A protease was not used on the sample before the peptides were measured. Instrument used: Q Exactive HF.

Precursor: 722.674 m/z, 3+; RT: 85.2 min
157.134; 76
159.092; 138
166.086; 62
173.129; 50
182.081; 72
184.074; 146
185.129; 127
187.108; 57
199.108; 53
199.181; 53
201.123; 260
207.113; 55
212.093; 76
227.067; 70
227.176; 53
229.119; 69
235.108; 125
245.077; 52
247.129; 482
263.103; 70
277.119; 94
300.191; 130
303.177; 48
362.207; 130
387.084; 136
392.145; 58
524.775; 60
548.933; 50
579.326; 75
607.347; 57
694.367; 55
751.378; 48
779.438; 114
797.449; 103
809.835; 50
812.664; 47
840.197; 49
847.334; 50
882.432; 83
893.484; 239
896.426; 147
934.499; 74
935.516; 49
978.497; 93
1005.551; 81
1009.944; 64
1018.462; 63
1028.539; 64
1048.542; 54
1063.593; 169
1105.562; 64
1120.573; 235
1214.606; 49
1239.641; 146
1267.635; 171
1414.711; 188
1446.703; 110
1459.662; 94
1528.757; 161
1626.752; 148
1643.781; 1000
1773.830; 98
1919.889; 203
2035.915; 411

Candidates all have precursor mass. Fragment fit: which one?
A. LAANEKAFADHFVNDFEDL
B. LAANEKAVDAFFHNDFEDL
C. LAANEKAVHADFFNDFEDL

C, LAANEKAVHADFFNDFEDL. The b and y ions that match come to 6 for A, 7 for B and 11 for C.

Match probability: 0.99
Fragment matches:
1643.78	b15
247.13	y2
2035.92	y18-NH3
1120.57	b11
1919.89	b17
1414.71	b13
1267.64	b12
1528.76	b14
1626.75	b15-NH3
1239.64	a12
185.13	b2
235.11	internal DF-CO
779.44	b8-H2O
797.45	b8
1773.83	b16-NH3
277.12	internal FE
1005.55	b10
157.13	a2
934.50	b9
263.10	internal DF
227.07	internal ED-H2O
229.12	y2-H2O
1018.46	y18-NH3++
392.15	internal DFE
245.08	internal ED